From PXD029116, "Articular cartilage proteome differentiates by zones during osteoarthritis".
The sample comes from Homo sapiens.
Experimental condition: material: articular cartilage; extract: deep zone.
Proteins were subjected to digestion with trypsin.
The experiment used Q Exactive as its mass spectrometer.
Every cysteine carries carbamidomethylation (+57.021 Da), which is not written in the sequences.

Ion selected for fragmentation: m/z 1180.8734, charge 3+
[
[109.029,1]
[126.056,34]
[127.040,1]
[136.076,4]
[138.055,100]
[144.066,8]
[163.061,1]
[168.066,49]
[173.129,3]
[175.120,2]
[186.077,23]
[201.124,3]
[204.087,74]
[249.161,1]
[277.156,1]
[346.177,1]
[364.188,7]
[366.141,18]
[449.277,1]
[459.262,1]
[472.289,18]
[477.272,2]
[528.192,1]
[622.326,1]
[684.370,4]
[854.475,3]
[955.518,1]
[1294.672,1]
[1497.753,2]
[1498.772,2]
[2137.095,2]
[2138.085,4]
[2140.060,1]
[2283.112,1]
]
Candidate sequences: none found